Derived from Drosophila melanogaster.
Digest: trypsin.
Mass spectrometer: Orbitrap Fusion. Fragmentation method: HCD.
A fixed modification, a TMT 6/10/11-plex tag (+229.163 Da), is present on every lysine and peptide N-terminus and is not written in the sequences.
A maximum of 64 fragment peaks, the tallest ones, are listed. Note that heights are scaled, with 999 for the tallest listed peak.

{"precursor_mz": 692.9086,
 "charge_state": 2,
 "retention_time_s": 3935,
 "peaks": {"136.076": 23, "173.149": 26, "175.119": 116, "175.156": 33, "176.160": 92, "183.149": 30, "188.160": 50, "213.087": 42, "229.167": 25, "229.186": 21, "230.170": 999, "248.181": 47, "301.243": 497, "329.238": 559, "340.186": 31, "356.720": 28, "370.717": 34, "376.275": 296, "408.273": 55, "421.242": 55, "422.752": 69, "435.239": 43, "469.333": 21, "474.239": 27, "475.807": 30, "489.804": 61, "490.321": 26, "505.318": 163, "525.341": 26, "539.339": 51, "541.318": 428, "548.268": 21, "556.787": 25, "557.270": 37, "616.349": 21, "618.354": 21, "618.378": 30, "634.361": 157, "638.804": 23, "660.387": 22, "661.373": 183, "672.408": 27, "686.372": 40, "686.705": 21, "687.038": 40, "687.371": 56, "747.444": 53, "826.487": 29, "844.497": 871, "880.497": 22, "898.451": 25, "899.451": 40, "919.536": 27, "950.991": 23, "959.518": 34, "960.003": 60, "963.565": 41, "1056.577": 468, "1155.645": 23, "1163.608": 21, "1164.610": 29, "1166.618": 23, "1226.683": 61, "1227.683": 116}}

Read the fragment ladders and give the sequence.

Precursor: m/z 692.9086; charge: 2+; neutral mass: 1383.803 Da.

y ladder as read from the C-terminus, with water plus a proton (19.018) as the base:
y1 376.275: +357.257 = K(+229.16)
y2 505.318: +129.043 = E
y3 634.361: +129.043 = E
y4 747.444: +113.083 = L/I
y5 844.497: +97.053 = P
y6 959.518: +115.021 = D
y7 1056.577: +97.059 = P
Whole peptide (MH+) minus the last y ion: 328.23 = V with the terminal +229.16

b ladder (N-terminus first), start = proton (1.007):
b1 329.238: +328.231 = V with the terminal +229.16
b3 541.318: +212.080 = a gap that may be D + P (this step gives no order)
b? 880.497: +339.179 = a gap (residues unknown)
The gap from the last b ion to the whole peptide (MH+, less water) is 486.30, which corresponds to a gap that may be E + K(+229.16) (this step gives no order)

The sequence assigned to this spectrum is VPDPLEEK, and its computed mass is 1383.802 Da. The masses do not tell L from I, so that choice is not read from the ladders.

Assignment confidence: 99%
Ions assigned: intact tag 230.170; y_5 844.497; b_1 329.238; a_1 301.243; y_7 1056.577; b_3 541.318; y_1 376.275; y_2 505.318; y_3 634.361; y_5(2+) 422.752; y_4 747.444; int PD 213.087; y_6 959.518; int PLE 340.186; y_5-18 826.487; b_6 880.497; y_3-18 616.349